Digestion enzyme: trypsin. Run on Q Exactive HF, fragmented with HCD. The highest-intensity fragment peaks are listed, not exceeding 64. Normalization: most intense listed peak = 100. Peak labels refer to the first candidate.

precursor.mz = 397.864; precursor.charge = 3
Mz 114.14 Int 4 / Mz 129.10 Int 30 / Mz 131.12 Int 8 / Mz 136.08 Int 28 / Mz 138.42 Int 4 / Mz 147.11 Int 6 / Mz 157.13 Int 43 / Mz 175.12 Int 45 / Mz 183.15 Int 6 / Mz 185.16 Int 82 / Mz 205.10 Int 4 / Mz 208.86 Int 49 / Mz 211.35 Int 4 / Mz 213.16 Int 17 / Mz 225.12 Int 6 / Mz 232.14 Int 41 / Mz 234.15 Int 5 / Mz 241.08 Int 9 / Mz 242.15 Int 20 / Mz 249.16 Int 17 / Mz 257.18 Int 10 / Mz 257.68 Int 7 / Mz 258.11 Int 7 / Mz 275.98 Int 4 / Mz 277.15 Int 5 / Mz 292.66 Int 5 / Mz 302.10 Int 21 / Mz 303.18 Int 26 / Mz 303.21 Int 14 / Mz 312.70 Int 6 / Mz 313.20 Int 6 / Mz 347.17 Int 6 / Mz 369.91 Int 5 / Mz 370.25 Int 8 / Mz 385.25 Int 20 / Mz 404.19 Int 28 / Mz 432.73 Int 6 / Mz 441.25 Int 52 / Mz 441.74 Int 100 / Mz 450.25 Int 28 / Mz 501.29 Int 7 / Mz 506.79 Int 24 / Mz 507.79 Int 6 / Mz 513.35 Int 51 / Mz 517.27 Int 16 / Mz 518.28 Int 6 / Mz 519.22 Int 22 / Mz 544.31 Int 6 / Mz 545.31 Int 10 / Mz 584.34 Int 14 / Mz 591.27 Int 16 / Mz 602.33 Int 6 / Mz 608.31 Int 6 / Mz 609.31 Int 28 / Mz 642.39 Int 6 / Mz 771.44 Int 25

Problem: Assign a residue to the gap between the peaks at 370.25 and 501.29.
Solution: They sit 131.04 apart, and that matches methionine (M) (residue mass 131.04).

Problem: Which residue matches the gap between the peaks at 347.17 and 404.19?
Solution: Subtraction gives 57.02, which matches the residue mass of glycine (G) (57.02).

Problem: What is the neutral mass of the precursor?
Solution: 1190.570 Da, obtained as 3 × (m/z − 1.00728).

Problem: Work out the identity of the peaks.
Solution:
y1 +R 175.12
y2 +G 232.14
y3 +N[+0.9840] 347.17
y4 +G 404.19
y5 +D 519.22
b4 370.25
b5 +M 501.29

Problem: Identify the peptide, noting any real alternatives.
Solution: KGLAMTADGN[+0.9840]GR (99%)

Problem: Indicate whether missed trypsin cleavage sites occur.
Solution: Missed cleavage count: 1; located after K1.

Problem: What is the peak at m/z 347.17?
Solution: m/z 347.17 is labelled y3, which refers to the last 3 residues (NGR), charge 1+.

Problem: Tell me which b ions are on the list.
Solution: b4 and b5.